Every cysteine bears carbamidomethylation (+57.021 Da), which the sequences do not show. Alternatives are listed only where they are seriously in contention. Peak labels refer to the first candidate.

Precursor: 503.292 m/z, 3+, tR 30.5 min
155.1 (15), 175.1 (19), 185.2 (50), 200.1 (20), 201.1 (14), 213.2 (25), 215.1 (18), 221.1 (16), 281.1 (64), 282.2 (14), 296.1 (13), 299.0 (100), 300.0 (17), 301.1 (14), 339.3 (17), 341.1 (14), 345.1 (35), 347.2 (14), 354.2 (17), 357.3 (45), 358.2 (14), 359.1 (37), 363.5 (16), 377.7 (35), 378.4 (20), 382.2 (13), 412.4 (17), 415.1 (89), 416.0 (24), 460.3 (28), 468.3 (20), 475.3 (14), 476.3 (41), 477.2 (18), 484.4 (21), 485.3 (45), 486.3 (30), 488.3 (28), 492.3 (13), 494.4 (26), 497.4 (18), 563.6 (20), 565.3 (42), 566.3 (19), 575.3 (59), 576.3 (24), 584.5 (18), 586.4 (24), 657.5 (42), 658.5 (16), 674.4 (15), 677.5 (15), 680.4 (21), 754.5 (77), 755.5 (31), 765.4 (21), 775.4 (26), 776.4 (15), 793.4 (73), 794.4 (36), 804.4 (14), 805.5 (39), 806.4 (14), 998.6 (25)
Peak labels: 357.3: y3; 485.3: y4; 586.4: y5; 657.5: y6; 998.6: y9; 677.5: y12²⁺; 155.1: b2; 382.2: b4; 339.3: y3-H2O; 468.3: y4-NH3; 492.3: b5-H2O; 354.2: a4; 377.7: y7²⁺ or b7²⁺; 754.5: y7 or b7; 497.4: p-H2O³⁺; 358.2: y3 iso1; 658.5: y6 iso1
Call: GPNIKPFPATQPLK [99%]
Modified residues: none; Molecular formula: C71H114N18O18; Monoisotopic mass: 1506.8558 Da; Explained intensity: 25%; Bonds covered: 7 of 13; Measured neutral mass: 1506.854 Da

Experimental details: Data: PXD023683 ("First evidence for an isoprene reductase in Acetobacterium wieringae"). Digest: trypsin. Measured on Orbitrap Fusion Lumos (HCD). MS2 resolution: low (0.5 m/z tolerance).